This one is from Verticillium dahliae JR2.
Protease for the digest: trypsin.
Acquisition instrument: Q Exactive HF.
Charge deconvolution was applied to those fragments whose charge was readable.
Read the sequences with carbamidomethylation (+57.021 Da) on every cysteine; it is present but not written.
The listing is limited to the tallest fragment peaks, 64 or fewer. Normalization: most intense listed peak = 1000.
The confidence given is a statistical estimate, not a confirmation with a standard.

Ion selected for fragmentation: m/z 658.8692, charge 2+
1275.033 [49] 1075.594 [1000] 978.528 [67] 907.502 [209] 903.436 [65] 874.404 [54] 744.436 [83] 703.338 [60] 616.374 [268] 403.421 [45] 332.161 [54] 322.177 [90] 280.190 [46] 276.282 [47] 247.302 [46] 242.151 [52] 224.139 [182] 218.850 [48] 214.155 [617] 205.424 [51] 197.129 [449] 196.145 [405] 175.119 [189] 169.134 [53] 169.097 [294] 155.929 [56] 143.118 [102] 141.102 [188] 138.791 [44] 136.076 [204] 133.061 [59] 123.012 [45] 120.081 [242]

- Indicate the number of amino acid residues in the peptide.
  Residue count: 12.

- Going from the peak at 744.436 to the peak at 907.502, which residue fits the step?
  Delta = 163.066; match: tyrosine (Y) (residue mass 163.063).

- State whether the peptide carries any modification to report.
  None to report.

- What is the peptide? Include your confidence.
  QLPAYQGASLIR
Est. probability: 0.99

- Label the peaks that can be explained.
  1075.594 -> y(10); 214.155 -> a(2); 169.097 -> internal-PA; 616.374 -> y(6); 907.502 -> y(8); 136.076 -> immonium Y; 175.119 -> y(1); 141.102 -> internal-PA-CO; 224.139 -> b(2)-H2O; 322.177 -> b(3)-NH3; 744.436 -> y(7); 978.528 -> y(9); 332.161 -> internal-PAY; 242.151 -> b(2)

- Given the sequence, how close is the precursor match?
  The calculated value is m/z 658.8697, and the resulting error is -0.7 ppm.

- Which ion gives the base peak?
  The ion observed at m/z 1075.594 is y(10). It represents the last 10 residues (PAYQGASLIR), charge 1+.

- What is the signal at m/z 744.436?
  m/z 744.436: y(7), the last 7 residues (QGASLIR), charge 1+.

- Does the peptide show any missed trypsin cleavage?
  No missed sites.